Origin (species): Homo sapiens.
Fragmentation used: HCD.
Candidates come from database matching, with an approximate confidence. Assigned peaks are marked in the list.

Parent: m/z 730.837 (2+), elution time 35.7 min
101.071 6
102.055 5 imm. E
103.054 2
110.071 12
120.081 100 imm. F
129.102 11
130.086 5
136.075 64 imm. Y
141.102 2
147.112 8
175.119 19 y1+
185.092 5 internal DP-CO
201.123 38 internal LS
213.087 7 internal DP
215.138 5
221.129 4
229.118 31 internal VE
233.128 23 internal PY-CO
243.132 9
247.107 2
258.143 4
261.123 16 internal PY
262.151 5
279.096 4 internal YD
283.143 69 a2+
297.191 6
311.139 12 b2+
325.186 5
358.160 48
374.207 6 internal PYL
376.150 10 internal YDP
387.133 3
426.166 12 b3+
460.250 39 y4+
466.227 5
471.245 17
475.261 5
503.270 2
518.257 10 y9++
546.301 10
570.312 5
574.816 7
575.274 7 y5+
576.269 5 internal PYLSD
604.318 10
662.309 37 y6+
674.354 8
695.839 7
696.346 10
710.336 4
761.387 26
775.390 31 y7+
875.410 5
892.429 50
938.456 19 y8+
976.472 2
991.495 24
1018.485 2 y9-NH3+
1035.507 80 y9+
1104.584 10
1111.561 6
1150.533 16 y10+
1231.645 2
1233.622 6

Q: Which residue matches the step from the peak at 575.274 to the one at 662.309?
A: Taking the difference yields 87.035, in agreement with serine (S), residue mass 87.032.

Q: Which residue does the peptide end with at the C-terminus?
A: It is arginine (R).

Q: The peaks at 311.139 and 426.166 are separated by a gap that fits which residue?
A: The peaks are 115.027 apart, matching aspartate (D) with residue mass 115.027.

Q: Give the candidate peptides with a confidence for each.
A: FYDPYLSDGVER, 99%

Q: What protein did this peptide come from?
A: C-terminal-binding protein 1 (CTBP1, Q13363), residues 202 to 213.